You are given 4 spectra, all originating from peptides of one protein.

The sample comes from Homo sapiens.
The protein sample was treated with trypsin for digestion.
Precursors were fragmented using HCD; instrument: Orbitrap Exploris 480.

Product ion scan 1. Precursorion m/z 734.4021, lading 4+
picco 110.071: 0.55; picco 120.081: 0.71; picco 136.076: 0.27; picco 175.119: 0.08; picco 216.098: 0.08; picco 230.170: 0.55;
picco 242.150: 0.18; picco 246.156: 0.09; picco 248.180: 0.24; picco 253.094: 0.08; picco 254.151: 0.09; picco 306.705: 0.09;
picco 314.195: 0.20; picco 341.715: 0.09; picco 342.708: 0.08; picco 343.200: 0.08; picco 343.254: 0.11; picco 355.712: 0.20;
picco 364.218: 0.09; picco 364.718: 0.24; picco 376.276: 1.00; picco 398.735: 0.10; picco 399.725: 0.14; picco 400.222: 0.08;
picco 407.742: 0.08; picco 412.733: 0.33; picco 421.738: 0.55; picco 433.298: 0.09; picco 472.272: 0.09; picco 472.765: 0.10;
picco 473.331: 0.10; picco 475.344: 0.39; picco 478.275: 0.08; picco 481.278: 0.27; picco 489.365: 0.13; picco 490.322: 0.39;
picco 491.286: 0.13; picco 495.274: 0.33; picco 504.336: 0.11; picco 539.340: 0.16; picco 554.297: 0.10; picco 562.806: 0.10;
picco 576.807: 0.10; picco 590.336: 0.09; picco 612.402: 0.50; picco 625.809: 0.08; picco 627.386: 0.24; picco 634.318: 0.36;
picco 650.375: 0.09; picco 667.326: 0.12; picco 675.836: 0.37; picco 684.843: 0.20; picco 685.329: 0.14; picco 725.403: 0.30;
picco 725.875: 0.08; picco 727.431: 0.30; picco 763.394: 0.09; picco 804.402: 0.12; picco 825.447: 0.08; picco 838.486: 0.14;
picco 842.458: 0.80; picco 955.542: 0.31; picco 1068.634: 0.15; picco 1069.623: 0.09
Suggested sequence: [TMT6plex]-LFHTNFYDTVGTIQLIN[Deamidated]DHVK[TMT6plex] (very strong)
Peaks accounted for:
y1 376.276
y2 475.344
y3 612.402
y3++ 306.705
y4 727.431
y4++ 364.218
y6 955.542
y6++ 478.275
y7 1068.634
b1 343.254
b2 490.322
b3 627.386
b3++ 314.195
b4++ 364.718
b5++ 421.738
b6++ 495.274
b7++ 576.807
b8++ 634.318
b9++ 684.843
y8-NH3++ 590.336
b4-H2O++ 355.712
b5-NH3 825.447
b5-H2O++ 412.733
b8-NH3++ 625.809
b9-H2O++ 675.836
b12-H2O++ 804.402
int(TN) 216.098
int(IQ) 242.150
int(DH) 253.094
int(TIQ) 343.200
int(GTIQ) 400.222
imm(H) 110.071
imm(F) 120.081
imm(Y) 136.076
tag ion 230.170

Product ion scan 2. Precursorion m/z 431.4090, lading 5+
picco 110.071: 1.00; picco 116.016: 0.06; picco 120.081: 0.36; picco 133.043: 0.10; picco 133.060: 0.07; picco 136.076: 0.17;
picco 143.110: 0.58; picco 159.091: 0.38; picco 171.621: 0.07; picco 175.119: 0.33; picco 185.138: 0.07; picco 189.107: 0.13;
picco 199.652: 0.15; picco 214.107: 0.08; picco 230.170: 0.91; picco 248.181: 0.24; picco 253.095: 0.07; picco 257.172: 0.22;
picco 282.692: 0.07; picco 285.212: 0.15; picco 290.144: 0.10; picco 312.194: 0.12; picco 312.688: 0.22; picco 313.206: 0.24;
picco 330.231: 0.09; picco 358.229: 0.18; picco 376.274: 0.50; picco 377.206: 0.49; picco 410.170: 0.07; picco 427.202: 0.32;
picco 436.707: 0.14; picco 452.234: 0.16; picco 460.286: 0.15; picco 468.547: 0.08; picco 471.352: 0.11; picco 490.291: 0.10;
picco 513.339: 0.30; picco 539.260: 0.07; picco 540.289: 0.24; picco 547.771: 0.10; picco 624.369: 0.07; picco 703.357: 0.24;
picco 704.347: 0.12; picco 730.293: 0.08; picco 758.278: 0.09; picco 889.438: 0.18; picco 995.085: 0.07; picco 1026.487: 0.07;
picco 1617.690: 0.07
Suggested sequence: [TMT6plex]-M[Oxidation]LQDQEHHWYLHDR (very strong)
Peaks accounted for:
y1 175.119
y2 290.144
y3 427.202
y3++ 214.107
y4 540.289
y5 703.357
y6 889.438
y7 1026.487
b1 377.206
b2 490.291
y6-NH3++ 436.707
imm(H) 110.071
imm(Y) 136.076
imm(W) 159.091
tag ion 230.170

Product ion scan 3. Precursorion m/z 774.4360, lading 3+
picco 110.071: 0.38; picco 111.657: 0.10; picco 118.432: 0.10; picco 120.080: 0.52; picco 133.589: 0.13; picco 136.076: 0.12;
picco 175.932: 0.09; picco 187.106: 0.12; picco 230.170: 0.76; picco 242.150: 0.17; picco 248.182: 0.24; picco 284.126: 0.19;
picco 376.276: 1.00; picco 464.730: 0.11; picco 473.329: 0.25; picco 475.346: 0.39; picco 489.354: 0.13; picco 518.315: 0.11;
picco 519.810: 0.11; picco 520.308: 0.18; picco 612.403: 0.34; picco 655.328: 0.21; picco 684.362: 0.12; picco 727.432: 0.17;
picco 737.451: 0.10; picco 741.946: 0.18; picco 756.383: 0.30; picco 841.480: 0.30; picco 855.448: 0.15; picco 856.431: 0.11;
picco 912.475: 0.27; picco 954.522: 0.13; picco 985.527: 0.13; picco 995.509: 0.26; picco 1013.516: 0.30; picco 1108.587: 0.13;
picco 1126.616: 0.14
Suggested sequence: [TMT6plex]-FYDTVGTIQLINDHVK[TMT6plex] (very strong)
Peaks accounted for:
y1 376.276
y2 475.346
y3 612.403
y4 727.432
y5 841.480
b3 655.328
b4 756.383
b5 855.448
b6 912.475
b7 1013.516
b8 1126.616
b7-H2O 995.509
b8-H2O 1108.587
a7 985.527
int(IQ) 242.150
imm(H) 110.071
imm(F) 120.080
imm(Y) 136.076
tag ion 230.170

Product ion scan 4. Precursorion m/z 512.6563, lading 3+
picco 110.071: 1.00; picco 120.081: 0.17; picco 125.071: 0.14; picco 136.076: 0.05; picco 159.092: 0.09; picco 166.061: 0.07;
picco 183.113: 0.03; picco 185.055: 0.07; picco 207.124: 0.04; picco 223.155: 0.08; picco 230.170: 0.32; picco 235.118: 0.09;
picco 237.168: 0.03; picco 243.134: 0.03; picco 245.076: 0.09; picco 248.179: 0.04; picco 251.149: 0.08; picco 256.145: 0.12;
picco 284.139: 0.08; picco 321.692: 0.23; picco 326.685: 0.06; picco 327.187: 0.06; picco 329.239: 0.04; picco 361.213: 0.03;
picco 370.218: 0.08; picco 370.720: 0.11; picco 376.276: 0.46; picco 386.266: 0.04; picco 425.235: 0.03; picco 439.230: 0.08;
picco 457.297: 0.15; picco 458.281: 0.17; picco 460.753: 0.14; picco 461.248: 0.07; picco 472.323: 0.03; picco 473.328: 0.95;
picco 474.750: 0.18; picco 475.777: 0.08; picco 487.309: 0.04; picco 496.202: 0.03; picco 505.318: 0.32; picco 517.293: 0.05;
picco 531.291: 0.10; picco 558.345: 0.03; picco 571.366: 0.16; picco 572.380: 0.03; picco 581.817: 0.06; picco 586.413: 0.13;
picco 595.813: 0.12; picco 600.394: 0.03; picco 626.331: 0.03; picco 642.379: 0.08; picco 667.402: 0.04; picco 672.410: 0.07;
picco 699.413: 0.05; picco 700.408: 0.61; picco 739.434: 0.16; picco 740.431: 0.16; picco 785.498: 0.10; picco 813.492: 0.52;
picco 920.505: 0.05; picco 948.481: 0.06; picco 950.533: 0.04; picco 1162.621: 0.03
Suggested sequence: [TMT6plex]-K[Succinyl]LELHLPK[TMT6plex] (strong)
Peaks accounted for:
y1 376.276
y2 473.328
y2++ 237.168
y3 586.413
b1 458.281
b2 571.366
b3 700.408
b4 813.492
b5++ 475.777
a3 672.410
a4 785.498
int(LH-CO) 223.155
int(LE) 243.134
int(LH) 251.149
imm(H) 110.071
tag ion 230.170

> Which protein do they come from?
Kallistatin (SERPINA4, P29622).

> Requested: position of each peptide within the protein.
LFHTNFYDTVGTIQLINDHVK (167-187), FYDTVGTIQLINDHVK (172-187), MLQDQEHHWYLHDR (246-259), KLELHLPK (313-320).

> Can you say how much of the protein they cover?
43 of 427 residues (10%).